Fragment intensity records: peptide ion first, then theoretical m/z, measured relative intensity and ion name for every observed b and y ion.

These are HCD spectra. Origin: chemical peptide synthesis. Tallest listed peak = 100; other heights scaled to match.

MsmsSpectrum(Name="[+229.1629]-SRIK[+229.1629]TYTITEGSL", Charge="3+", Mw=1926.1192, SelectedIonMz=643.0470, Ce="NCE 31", peaks={
    132.1019: (92, "y1"),
    219.1339: (100, "y2"),
    237.1553: (6, "b2++"),
    276.1554: (18, "y3"),
    506.2457: (10, "y5"),
    522.8502: (8, "b5++"),
    604.3818: (14, "b6++"),
    654.9056: (65, "b7++"),
    711.4477: (71, "b8++"),
    761.9715: (61, "b9++"),
    826.4928: (84, "b10++"),
    855.0035: (96, "b11++"),
    898.5195: (43, "b12++")
})

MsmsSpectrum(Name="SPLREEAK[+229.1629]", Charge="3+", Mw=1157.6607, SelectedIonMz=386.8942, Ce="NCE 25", peaks={
    185.0921: (8, "b2"),
    224.1601: (1, "y2++"),
    227.6423: (1, "b4++"),
    292.1635: (1, "b5++"),
    356.6848: (4, "b6++"),
    376.2757: (16, "y1"),
    392.2034: (1, "b7++"),
    431.2532: (17, "y5++"),
    447.3128: (14, "y2"),
    487.7953: (100, "y6++"),
    536.3217: (53, "y7++"),
    576.3555: (2, "y3"),
    583.3198: (1, "b5"),
    705.3980: (2, "y4"),
    712.3624: (2, "b6")
})

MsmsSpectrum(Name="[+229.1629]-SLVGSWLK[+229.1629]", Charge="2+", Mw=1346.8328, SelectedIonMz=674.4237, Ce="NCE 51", peaks={
    317.2022: (100, "b1"),
    376.2757: (28, "y1"),
    430.2863: (56, "b2"),
    489.3598: (14, "y2"),
    529.3547: (21, "b3"),
    586.3762: (24, "b4"),
    673.4082: (16, "b5"),
    675.4391: (3, "y3"),
    762.4711: (2, "y4"),
    819.4926: (3, "y5"),
    859.4875: (1, "b6"),
    918.5610: (1, "y6")
})

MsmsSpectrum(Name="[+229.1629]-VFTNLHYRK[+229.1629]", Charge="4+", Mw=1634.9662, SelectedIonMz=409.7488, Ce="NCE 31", peaks={
    266.6920: (3, "y2++"),
    278.1712: (13, "y4+++"),
    315.8659: (4, "y5+++"),
    329.2386: (88, "b1"),
    348.2237: (44, "y3++"),
    353.8802: (2, "y6+++"),
    376.2757: (11, "y1"),
    416.7532: (100, "y4++"),
    420.9065: (2, "b8+++"),
    473.2952: (59, "y5++"),
    476.3070: (70, "b2"),
    530.3167: (71, "y6++"),
    577.3547: (26, "b3"),
    580.8405: (24, "y7++"),
    654.3747: (6, "y8++"),
    691.3976: (31, "b4"),
    804.4817: (5, "b5")
})

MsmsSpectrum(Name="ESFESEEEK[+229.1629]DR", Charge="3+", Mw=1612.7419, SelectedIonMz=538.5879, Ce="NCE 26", peaks={
    175.1190: (4, "y1"),
    217.0819: (4, "b2"),
    324.2055: (3, "y3++"),
    364.1503: (1, "b3"),
    388.7268: (7, "y4++"),
    453.2481: (11, "y5++"),
    493.1929: (1, "b4"),
    517.7694: (22, "y6++"),
    561.2855: (100, "y7++"),
    625.8068: (48, "y8++"),
    699.3409: (30, "y9++"),
    742.8569: (7, "y10++")
})

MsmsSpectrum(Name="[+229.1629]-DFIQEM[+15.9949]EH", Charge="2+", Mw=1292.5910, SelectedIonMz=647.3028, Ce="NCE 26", peaks={
    156.0768: (100, "y1"),
    285.1194: (21, "y2"),
    345.1971: (13, "b1"),
    432.1548: (13, "y3"),
    492.2656: (10, "b2"),
    561.1973: (8, "y4"),
    605.3496: (31, "b3"),
    689.2559: (7, "y5"),
    733.4082: (42, "b4"),
    802.3400: (2, "y6"),
    862.4508: (57, "b5"),
    949.4084: (8, "y7"),
    1009.4862: (30, "b6"),
    1138.5288: (84, "b7")
})

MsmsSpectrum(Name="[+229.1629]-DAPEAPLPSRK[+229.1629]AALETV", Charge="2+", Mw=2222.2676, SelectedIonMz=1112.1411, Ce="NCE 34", peaks={
    219.1339: (3, "y2"),
    345.1971: (100, "b1"),
    416.2343: (64, "b2"),
    513.2870: (8, "b3"),
    642.3297: (54, "b4"),
    650.8929: (6, "y10++"),
    713.3668: (31, "b5"),
    755.9614: (9, "y12++"),
    791.4799: (26, "y13++"),
    810.4195: (5, "b6"),
    810.9773: (4, "b11++"),
    846.4958: (9, "b12++"),
    882.0144: (21, "b13++"),
    904.5276: (19, "y15++"),
    923.5035: (12, "b7"),
    938.5565: (16, "b14++"),
    940.0461: (79, "y16++"),
    960.5927: (5, "y7"),
    1003.0778: (31, "b15++"),
    1053.6016: (12, "b16++"),
    1300.7786: (15, "y10"),
    1413.8627: (3, "y11"),
    1510.9154: (22, "y12"),
    1581.9525: (12, "y13"),
    1808.0480: (14, "y15"),
    1879.0851: (11, "y16")
})